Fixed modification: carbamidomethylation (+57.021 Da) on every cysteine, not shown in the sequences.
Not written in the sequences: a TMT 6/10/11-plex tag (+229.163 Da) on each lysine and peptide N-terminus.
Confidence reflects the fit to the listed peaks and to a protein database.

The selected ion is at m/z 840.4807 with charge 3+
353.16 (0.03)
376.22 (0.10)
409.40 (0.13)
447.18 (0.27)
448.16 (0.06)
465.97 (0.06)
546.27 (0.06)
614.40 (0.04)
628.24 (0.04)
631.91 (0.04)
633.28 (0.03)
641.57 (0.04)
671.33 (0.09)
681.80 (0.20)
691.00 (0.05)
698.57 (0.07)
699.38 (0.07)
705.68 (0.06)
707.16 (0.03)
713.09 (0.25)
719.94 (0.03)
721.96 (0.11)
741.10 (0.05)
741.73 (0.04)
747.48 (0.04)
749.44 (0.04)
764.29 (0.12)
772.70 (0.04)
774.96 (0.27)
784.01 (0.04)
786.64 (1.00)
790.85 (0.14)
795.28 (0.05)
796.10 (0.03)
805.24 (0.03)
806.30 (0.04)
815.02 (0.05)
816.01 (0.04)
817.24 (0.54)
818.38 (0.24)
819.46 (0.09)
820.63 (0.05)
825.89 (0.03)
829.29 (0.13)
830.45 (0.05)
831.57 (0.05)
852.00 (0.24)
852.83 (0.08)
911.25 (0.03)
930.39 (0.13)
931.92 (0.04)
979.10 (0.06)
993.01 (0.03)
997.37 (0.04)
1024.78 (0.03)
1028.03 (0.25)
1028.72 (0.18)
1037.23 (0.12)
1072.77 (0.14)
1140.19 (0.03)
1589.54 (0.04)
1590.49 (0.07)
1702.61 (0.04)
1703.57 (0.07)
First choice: WVLQQLSQETFLPSSVAK
Confidence: 0.99
Other contenders: none in contention
Modified residues: only the fixed ones
Molecular formula: C111[13C]8H189N25[15N]2O32
Monoisotopic mass: 2518.4201 Da
Precursor error: +0.1 ppm
Intensity explained: 56%
Cleavages seen: 10 of 17
From protein: Protein prenyltransferase alpha subunit repeat containing 1 (Ptar1, A0A494B9V8)
Position in protein: 145-162
Species: Mus musculus
Measured neutral mass: 2518.420 Da
Residues whose order the peaks leave open: W1-L3, Q4-L6, S7-E9, P13-S14
Peak annotations:
y1+	376.22
y6++	409.40
y2+	447.18
y2+ M+1	448.16
y3+	546.27
b3+	628.24
y4+	633.28
b9++	671.33
b10-H2O++	713.09
b10++	721.96
b11-H2O++	786.64
b11++	795.28
y6+	817.24
b12++	852.00
y7+	930.39
b6+	997.37
b16-H2O++	1028.03
b16++	1037.23
b17++	1072.77
b11+	1589.54
b12+	1702.61

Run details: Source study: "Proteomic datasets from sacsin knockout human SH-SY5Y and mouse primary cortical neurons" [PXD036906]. The specimen is from Mus musculus. Proteolysis was carried out with trypsin. Dissociation method: CID. Fragment m/z values are accurate only to about 0.5.